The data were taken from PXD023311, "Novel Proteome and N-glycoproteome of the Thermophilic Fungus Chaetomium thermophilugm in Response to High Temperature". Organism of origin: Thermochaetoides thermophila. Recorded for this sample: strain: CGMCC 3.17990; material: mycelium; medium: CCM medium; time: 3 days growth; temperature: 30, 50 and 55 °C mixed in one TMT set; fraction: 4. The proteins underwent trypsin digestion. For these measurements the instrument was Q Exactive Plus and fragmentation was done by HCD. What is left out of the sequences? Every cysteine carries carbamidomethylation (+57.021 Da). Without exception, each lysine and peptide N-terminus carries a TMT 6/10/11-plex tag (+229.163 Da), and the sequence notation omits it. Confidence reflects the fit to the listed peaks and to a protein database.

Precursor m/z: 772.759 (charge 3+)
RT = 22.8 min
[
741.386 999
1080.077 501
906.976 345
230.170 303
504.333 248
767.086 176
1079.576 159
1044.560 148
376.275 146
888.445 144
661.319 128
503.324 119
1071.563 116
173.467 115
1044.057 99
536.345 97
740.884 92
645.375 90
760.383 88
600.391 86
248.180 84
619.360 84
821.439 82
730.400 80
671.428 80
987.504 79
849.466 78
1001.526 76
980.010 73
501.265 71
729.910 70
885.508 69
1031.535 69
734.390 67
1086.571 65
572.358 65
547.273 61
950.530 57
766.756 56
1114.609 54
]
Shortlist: {"GMENVQLLVVNRDDQK": "secure, 99%"}
Formula: C93[13C]8H172N26[15N]2O31S
Intensity explained: 40%
Residues whose order the peaks leave open: G1-E3, V9-R12
Annotated peaks: {"b14^2+": 906.98, "intact tag": 230.17, "y2": 504.33, "precursor-NH3^3+": 767.09, "y1": 376.28, "b6": 888.45, "b4": 661.32, "b5": 760.38, "y3": 619.36, "y6-NH3": 987.50, "b13^2+": 849.47, "b7": 1001.53, "y13^2+": 885.51, "y4": 734.39, "y7-NH3": 1086.57, "b3": 547.27, "precursor-H2O^3+": 766.76, "b8": 1114.61}